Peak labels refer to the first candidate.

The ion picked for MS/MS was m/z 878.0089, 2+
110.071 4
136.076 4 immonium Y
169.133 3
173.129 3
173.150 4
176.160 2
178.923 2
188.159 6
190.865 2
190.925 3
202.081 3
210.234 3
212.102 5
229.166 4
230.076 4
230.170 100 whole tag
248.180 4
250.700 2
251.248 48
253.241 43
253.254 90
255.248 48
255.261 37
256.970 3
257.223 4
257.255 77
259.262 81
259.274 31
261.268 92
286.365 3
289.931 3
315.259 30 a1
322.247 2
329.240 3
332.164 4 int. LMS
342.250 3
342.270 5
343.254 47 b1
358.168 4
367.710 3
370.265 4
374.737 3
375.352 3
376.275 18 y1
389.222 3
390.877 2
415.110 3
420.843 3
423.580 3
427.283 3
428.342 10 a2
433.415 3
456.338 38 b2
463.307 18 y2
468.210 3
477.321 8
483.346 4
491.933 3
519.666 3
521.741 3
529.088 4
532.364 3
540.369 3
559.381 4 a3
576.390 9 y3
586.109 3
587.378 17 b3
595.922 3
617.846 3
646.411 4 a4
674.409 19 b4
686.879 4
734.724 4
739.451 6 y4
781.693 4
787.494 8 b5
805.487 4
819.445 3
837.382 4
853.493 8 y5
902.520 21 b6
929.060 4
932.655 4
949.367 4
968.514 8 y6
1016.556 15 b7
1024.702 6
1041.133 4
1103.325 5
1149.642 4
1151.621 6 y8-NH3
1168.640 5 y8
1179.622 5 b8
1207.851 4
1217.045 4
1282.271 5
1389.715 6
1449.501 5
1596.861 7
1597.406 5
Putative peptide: [TMT6plex]-LLMSIDNYISK[TMT6plex]
ID confidence: confident, 99%
Intensity explained: 34%
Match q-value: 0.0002
Protein's organism: Mytilus galloprovincialis
Neutral mass: 1754.003 Da
Residues the ladder does not order: none

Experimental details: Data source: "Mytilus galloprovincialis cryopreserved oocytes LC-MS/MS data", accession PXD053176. Species sampled: Mytilus galloprovincialis. The sample: material: oocytes; multiplexed conditions: seawater control, DMSO 1.5 M, ethylene glycol 1.5 M, each cryoprotectant with flash freezing or monitored slow freezing; fraction: 7. Proteins were subjected to digestion with trypsin. Analysis was carried out on LTQ Orbitrap Elite.